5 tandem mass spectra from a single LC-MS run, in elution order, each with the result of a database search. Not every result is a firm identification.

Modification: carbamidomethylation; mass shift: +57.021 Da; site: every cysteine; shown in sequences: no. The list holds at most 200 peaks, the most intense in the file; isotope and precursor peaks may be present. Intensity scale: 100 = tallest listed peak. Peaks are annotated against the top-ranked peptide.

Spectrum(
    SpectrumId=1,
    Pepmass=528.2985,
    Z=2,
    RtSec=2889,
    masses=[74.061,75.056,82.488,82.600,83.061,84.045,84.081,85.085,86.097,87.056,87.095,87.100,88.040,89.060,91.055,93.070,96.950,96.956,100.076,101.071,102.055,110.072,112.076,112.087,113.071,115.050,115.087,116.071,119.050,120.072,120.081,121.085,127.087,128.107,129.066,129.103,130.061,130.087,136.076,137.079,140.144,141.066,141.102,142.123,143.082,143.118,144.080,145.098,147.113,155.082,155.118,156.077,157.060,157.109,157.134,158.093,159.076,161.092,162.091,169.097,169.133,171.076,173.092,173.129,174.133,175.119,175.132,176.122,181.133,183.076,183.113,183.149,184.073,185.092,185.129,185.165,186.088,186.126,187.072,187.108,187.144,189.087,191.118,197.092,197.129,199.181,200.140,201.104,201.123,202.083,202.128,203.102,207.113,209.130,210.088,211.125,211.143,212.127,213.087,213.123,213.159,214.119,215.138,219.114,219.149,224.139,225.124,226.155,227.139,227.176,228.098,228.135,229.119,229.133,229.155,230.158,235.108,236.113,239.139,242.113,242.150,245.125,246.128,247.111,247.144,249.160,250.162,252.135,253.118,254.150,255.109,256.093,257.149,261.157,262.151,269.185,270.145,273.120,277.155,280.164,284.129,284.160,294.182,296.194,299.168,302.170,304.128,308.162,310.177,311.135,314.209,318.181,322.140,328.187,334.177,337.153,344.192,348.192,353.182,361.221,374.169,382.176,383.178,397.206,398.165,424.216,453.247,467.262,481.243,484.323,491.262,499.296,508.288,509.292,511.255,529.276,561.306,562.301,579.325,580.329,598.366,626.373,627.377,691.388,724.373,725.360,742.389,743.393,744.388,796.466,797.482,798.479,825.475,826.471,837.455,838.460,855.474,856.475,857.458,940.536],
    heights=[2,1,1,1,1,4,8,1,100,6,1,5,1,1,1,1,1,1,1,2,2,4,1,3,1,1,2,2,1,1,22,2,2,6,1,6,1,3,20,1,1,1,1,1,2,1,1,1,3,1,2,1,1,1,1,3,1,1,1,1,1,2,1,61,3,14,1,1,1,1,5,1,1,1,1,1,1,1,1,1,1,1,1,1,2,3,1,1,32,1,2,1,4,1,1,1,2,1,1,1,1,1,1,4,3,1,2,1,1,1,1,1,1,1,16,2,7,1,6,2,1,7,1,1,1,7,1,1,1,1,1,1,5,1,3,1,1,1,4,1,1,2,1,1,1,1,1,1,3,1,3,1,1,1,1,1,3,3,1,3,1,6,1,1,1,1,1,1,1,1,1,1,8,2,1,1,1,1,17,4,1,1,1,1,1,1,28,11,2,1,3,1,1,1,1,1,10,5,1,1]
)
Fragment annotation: 175.119 y1 +R, 262.151 y2 +S, 361.221 y3 +V, 508.288 y4 +F, 579.325 y5 +A, 742.389 y6 +Y, 855.474 y7 +I, 201.123 b2 +SL, 314.209 b3 +I, 157.109 y1-H2O, 158.093 y1-NH3, 245.125 y2-NH3, 344.192 y3-NH3, 491.262 y4-NH3, 562.301 y5-NH3, 724.373 y6-H2O, 725.360 y6-NH3, 837.455 y7-H2O, 183.113 b2-H2O, 296.194 b3-H2O, 173.129 a2, 169.097 internal-VS-H2O, 187.108 internal-VS, 191.118 internal-AF-CO, 199.181 internal-LI-CO, 207.113 internal-YA-CO, 219.114 internal-AF, 219.149 internal-FV-CO, 227.176 internal-LI, 235.108 internal-YA, 247.144 internal-FV, 249.160 internal-IY-CO, 277.155 internal-IY, 318.181 internal-AFV, 334.177 internal-FVS, 348.192 internal-IYA, 382.176 internal-YAF, 481.243 internal-YAFV, 86.097 imm(L/I), 112.087 imm(R-NH3), 120.081 imm(F), 136.076 imm(Y), 87.100 imm(L/I) isotope, 121.085 imm(F) isotope, 137.079 imm(Y) isotope, 174.133 a2 isotope, 176.122 y1 isotope, 202.128 b2 isotope, 236.113 internal-YA isotope, 246.128 y2-NH3 isotope, 250.162 internal-IY-CO isotope, 383.178 internal-YAF isotope, 509.292 y4 isotope, 580.329 y5 isotope, 743.393 y6 isotope, 838.460 y7-H2O isotope, 856.475 y7 isotope
Peptide call: SLIYAFVSR
Posterior probability: 0.99
Mods: none | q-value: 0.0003 | Neutral mass: 1054.582 Da | Order taken from the database: S1-L2

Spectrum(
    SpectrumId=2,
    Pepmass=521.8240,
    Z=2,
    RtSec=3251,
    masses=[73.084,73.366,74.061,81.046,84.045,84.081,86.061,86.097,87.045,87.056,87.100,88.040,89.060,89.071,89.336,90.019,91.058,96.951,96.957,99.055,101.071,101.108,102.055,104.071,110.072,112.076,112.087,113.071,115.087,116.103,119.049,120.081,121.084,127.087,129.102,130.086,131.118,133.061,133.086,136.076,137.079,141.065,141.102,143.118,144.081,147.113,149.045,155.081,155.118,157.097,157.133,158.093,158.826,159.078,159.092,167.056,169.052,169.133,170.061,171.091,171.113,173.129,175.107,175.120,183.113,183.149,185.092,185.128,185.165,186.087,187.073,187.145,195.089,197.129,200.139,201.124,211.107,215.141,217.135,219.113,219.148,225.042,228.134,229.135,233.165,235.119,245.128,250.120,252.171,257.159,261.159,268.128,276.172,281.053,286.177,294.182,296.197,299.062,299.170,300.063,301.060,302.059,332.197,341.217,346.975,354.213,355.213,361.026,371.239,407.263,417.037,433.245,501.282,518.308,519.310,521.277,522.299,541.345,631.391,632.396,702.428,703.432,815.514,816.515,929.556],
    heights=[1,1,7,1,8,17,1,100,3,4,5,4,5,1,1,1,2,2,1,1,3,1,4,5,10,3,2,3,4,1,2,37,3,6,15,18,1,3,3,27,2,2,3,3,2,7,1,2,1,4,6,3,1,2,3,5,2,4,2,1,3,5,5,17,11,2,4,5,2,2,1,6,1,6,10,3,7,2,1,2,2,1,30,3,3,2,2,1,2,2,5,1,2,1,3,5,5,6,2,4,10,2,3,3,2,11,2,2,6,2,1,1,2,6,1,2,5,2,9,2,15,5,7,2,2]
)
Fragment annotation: 175.120 y1 +R, 371.239 y3 +PV, 518.308 y4 +F, 631.391 y5 +L, 702.428 y6 +A, 815.514 y7 +I, 929.556 y8 +N, 228.134 b2 +LN, 341.217 b3 +I, 158.093 y1-NH3, 257.159 y2-NH3, 354.213 y3-NH3, 501.282 y4-NH3, 211.107 b2-NH3, 200.139 a2, 157.133 internal-IA-CO, 169.133 internal-PV-CO, 185.128 internal-IA, 197.129 internal-PV, 217.135 internal-FP-CO, 233.165 internal-LF-CO, 245.128 internal-FP, 261.159 internal-LF, 299.170 internal-NIA, 332.197 internal-ALF, 86.097 imm(L/I), 87.056 imm(N), 112.087 imm(R-NH3), 120.081 imm(F), 87.100 imm(L/I) isotope, 121.084 imm(F) isotope, 229.135 b2 isotope, 355.213 y3-NH3 isotope, 519.310 y4 isotope, 632.396 y5 isotope, 703.432 y6 isotope, 816.515 y7 isotope
Peptide call: LNIALFPVR
Posterior probability: 0.50
Other contenders: LNLALFPVR, probability 0.50
These differ only by I and L, which have the same mass.
Neutral mass: 1041.633 Da

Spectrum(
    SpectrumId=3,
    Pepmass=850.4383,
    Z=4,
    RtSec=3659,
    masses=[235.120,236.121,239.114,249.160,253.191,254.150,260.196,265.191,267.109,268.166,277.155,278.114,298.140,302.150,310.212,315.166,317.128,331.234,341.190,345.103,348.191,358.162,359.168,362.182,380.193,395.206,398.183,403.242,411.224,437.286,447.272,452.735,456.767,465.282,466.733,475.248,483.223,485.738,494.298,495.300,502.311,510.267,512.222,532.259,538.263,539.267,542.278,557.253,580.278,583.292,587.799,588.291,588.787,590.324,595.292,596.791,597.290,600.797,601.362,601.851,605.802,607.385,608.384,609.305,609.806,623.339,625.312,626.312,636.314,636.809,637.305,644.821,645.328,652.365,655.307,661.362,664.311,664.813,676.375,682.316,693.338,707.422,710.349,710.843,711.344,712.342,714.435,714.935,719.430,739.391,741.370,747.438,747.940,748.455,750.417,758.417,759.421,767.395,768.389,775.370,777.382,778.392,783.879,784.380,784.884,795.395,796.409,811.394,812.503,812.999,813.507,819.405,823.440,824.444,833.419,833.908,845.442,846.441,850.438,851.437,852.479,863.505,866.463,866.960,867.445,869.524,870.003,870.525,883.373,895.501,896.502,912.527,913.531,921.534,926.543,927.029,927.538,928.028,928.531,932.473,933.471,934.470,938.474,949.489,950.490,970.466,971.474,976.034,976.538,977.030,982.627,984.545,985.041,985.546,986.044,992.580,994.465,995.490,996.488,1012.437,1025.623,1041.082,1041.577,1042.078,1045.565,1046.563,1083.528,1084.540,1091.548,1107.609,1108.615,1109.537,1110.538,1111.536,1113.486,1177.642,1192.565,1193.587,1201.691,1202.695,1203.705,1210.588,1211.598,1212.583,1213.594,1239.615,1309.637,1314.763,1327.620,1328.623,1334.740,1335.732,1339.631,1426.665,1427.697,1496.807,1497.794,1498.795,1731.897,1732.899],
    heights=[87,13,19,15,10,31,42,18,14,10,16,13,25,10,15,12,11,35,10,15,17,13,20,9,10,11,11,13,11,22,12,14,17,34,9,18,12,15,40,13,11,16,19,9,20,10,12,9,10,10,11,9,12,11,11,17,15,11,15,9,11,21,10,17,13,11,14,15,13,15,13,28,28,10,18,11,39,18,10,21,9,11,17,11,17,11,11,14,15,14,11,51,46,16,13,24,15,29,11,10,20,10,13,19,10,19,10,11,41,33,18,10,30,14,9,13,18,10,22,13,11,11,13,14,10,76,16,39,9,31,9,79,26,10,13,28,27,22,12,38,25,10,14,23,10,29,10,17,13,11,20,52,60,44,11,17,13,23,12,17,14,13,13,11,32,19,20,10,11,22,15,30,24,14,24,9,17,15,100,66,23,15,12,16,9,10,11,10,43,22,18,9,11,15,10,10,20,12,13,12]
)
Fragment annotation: 260.196 y2 +LK, 331.234 y3 +A, 494.298 y4 +Y, 607.385 y5 +I, 921.534 y8 +NSI, 992.580 y9 +A, 1496.807 y13, 538.263 b5, 595.292 b6 +G, 682.316 b7 +S, 795.395 b8 +L, 932.473 b9 +H, 466.733 b9++, 587.799 b11++ +KN, 1239.615 b22++, 1201.691 y11-H2O, 601.851 y11-NH3++, 254.150 b3-H2O, 664.311 b7-H2O, 777.382 b8-H2O, 510.267 a5, 850.438 p++++, 315.166 internal-NSI, 348.191 internal-IYA, 395.206 internal-HGSL, 398.183 internal-PHY, 512.222 internal-PHYN, 625.312 internal-PHYNL, 495.300 y4 isotope, 539.267 b5 isotope, 608.384 y5 isotope, 778.392 b8-H2O isotope, 933.471 b9 isotope, 934.470 b9 2nd isotope, 1202.695 y11-H2O isotope, 1203.705 y11-H2O 2nd isotope
Peptide call: LSAEHGSLHKNTM[+15.9949]FVPHYNLNANSIIYALK
Posterior probability: 0.85
Other contenders: other, probability 0.15
Mods: oxidation on M13 | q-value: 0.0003 | Neutral mass: 3397.724 Da | Order taken from the database: L1-H5, K10-N11, T12-H17, Y18-N21, N23-I25, L29-K30

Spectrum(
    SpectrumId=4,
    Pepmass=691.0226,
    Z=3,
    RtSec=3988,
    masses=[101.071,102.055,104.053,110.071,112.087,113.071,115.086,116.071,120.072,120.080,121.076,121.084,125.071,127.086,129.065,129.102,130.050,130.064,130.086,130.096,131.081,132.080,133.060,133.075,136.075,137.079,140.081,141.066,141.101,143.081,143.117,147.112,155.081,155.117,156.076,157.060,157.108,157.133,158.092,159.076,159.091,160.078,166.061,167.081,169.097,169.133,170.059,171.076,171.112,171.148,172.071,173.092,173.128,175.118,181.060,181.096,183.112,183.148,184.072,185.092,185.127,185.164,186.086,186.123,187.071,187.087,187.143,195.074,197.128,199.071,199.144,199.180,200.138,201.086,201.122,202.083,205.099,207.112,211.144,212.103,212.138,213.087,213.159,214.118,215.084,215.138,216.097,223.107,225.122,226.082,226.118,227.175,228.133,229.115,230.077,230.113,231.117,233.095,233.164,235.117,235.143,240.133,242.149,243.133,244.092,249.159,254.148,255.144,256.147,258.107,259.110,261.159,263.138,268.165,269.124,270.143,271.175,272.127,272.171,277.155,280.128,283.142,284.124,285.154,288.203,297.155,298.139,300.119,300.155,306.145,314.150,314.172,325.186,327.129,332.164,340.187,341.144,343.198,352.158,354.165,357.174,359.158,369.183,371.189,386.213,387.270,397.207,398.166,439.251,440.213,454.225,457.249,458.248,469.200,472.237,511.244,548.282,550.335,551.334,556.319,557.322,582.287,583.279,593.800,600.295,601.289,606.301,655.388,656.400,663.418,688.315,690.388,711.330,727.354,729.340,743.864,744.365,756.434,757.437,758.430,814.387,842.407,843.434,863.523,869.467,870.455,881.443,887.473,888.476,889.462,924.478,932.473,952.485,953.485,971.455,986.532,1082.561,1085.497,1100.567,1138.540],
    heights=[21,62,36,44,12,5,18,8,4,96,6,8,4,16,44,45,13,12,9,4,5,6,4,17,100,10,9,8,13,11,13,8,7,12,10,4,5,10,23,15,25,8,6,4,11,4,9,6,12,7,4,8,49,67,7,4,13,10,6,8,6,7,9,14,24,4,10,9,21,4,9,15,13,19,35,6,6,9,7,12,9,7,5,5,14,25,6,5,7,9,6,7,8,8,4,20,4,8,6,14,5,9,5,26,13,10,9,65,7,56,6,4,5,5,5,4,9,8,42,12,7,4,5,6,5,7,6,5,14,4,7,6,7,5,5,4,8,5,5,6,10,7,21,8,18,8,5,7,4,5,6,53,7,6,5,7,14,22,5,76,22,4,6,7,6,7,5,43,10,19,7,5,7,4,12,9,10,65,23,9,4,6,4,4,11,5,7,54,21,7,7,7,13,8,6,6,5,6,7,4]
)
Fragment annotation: 175.118 y1 +R, 272.171 y2 +P, 386.213 y3 +N, 457.249 y4 +A, 556.319 y5 +V, 655.388 y6 +V, 756.434 y7 +T, 887.473 y8 +M, 129.065 b2 +AG, 258.107 b3 +E, 371.189 b4 +L, 600.295 b7 +SAA, 729.340 b8 +E, 157.108 y1-H2O, 158.092 y1-NH3, 255.144 y2-NH3, 369.183 y3-NH3, 869.467 y8-H2O, 870.455 y8-NH3, 440.213 b5-H2O, 511.244 b6-H2O, 582.287 b7-H2O, 711.330 b8-H2O, 101.071 a2, 230.113 a3, 343.198 a4, 285.154 internal-VAN, 300.155 internal-GEL, 314.150 internal-MTV-H2O, 314.172 internal-AEL, 332.164 internal-MTV, 102.055 imm(E), 104.053 imm(M), 112.087 imm(R-NH3), 231.117 a3 isotope, 256.147 y2-NH3 isotope, 259.110 b3 isotope, 557.322 y5 isotope, 757.437 y7 isotope, 888.476 y8 isotope
Peptide call: AGELSAAELDNLMTVVANPR
Posterior probability: 0.55
Other contenders: AGELSAAELENVMTVVANPR, probability 0.35
Another sequence also explains some of the peaks.
Neutral mass: 2070.046 Da

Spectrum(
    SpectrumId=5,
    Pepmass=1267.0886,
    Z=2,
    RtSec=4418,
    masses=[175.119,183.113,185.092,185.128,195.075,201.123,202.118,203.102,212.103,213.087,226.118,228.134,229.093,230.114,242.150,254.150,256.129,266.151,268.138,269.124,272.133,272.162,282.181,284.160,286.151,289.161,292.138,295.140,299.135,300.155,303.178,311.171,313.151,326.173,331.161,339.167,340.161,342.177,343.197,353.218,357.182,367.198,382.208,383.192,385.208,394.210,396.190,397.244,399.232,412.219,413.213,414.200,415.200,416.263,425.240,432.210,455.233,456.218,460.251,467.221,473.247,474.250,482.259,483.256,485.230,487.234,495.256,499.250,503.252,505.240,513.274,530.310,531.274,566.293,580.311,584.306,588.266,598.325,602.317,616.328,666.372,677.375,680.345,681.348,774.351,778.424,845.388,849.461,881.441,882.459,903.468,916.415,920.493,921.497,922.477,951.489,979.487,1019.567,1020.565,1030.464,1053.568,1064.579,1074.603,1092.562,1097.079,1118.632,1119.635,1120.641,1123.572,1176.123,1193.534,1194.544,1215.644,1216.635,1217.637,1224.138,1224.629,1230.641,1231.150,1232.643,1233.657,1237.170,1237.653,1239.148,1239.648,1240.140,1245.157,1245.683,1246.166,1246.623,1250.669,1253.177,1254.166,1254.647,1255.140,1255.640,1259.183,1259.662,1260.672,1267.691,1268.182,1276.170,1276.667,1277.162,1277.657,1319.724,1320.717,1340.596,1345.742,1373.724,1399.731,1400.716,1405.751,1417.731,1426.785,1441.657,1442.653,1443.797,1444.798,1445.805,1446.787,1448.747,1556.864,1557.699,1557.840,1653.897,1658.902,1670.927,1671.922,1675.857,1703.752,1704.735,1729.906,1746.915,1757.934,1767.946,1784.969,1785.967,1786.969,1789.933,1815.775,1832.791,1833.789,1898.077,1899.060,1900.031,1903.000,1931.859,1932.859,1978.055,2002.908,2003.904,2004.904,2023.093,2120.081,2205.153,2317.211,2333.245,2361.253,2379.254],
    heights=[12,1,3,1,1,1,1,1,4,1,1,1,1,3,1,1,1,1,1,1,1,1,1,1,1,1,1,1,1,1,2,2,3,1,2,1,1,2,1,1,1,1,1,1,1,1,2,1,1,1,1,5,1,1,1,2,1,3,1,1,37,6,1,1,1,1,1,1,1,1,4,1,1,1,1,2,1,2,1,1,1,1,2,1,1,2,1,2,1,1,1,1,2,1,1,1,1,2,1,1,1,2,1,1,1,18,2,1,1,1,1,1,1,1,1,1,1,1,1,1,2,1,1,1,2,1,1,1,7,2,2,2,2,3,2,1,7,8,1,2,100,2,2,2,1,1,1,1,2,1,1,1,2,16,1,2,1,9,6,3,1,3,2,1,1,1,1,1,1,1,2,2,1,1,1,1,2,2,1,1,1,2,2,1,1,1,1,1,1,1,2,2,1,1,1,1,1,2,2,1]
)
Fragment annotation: 175.119 y1 +R, 289.161 y2 +N, 473.247 y4 +PS, 588.266 y5 +D, 774.351 y6 +W, 845.388 y7 +A, 916.415 y8 +A, 1030.464 y9 +N, 1193.534 y10 +Y, 1340.596 y11 +F, 1441.657 y12 +T, 1703.752 y14 +FD, 1832.791 y15 +E, 1931.859 y16 +V, 2002.908 y17 +A, 203.102 b2 +TT, 331.161 b3 +Q, 432.210 b4 +T, 531.274 b5 +V, 602.317 b6 +A, 272.133 y2-NH3, 455.233 y4-H2O, 456.218 y4-NH3, 1815.775 y15-NH3, 185.092 b2-H2O, 313.151 b3-H2O, 414.200 b4-H2O, 513.274 b5-H2O, 584.306 b6-H2O, 254.150 internal-TVA-H2O, 272.162 internal-TVA, 299.135 internal-PSN, 300.155 internal-AVE, 415.200 b4-H2O isotope, 474.250 y4 isotope, 1194.544 y10 isotope, 1442.653 y12 isotope, 1833.789 y15 isotope, 1932.859 y16 isotope, 2003.904 y17 isotope, 2004.904 y17 2nd isotope
Peptide call: TTQTVAVEFDTFYNAAWDPSNR
Posterior probability: 0.99
Mods: none | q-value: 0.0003 | Neutral mass: 2532.163 Da | Order taken from the database: F9-D10, P19-S20

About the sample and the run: The protein sample was treated with trypsin for digestion. Frag. method: HCD.